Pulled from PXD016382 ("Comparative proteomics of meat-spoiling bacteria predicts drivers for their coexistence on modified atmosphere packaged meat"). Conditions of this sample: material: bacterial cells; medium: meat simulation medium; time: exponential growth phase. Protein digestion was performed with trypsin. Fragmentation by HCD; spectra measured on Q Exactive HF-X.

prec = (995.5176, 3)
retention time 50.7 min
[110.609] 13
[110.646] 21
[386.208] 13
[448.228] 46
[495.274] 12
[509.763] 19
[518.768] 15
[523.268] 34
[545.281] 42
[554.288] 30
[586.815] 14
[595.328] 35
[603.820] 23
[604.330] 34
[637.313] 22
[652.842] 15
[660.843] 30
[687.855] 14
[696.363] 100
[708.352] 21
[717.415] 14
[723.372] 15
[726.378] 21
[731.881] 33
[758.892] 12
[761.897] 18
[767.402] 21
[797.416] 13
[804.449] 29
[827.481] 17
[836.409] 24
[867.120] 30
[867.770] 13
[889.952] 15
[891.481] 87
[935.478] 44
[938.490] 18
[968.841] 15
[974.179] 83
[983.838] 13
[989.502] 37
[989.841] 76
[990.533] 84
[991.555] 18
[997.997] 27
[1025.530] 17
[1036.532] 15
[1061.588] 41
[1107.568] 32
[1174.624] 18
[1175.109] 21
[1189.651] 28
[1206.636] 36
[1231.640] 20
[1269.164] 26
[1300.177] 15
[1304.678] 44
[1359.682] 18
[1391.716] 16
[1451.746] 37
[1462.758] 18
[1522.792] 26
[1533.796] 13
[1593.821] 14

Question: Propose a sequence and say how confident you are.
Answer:
* ATGGVHNAQVTAVNAAAFDQAVSSLRPM[Oxidation]GK, very strong

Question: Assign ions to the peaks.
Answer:
448.228: y4
604.330: y5
717.415: y6
804.449: y7
891.481: y8
1061.588: y10
1189.651: y11
595.328: y11++
1304.678: y12
652.842: y12++
1451.746: y13
726.378: y13++
1522.792: y14
761.897: y14++
1593.821: y15
797.416: y15++
889.952: y17++
1025.530: y20++
1174.624: y23++
1231.640: y24++
1300.177: y25++
386.208: b5
523.268: b6
637.313: b7
708.352: b8
836.409: b9
935.478: b10
1036.532: b11
518.768: b11++
1107.568: b12
554.288: b12++
1206.636: b13
603.820: b13++
660.843: b14++
1391.716: b15
696.363: b15++
1462.758: b16
731.881: b16++
1533.796: b17
767.402: b17++
997.997: b21++
1269.164: b26++
827.481: y8-CH4SO
586.815: y11-NH3++
509.763: b11-H2O++
545.281: b12-H2O++
687.855: b15-NH3++
723.372: b16-NH3++
758.892: b17-NH3++
495.274: a6
974.179: prec-CH4SO+++
989.841: prec-NH3+++

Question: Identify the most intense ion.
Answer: What appears at m/z 696.363 is b15++, namely the first 15 residues (ATGGVHNAQVTAVNA), charge 2+.